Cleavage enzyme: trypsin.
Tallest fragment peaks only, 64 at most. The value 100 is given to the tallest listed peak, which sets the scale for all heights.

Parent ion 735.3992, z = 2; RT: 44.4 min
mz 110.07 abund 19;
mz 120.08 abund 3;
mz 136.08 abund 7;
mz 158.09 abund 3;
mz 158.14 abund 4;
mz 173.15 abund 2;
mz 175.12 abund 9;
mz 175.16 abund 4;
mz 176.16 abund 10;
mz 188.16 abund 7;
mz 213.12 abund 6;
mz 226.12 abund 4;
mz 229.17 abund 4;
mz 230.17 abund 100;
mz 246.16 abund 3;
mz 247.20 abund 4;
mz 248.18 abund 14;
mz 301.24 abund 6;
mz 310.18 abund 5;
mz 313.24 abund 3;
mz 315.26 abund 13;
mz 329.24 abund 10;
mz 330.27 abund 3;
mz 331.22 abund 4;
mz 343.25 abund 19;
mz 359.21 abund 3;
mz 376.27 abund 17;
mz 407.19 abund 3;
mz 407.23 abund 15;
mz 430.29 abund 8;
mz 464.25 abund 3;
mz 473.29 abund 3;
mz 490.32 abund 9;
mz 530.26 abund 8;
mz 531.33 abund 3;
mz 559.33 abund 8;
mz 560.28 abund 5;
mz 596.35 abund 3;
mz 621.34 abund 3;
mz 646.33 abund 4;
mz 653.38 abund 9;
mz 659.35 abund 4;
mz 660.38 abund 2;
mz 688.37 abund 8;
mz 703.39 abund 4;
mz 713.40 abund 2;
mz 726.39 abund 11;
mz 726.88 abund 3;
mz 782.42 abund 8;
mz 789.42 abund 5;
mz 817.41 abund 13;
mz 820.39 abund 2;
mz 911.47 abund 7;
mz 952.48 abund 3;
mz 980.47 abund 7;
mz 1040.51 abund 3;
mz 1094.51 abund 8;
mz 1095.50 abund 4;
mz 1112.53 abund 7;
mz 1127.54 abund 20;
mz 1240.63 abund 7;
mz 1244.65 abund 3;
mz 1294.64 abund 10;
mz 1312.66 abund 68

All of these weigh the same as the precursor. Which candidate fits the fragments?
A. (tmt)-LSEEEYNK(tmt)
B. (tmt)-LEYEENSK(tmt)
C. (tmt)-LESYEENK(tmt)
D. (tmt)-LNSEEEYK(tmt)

A. How many b and y ions match? 14 for A, 4 for B, 8 for C and 4 for D.

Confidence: 99%
Peak identities:
imm Y	136.08
tag ion	230.17
a1	315.26
b1	343.25
y1	376.27
b2	430.29
y2-NH3	473.29
y2	490.32
a3	531.33
b3	559.33
y3	653.38
a4	660.38
b4	688.37
precursor-H2O++	726.39
precursor-NH3++	726.88
y4	782.42
a5	789.42
b5	817.41
y5	911.47
a6	952.48
b6	980.47
y6	1040.51
b7	1094.51
y7	1127.54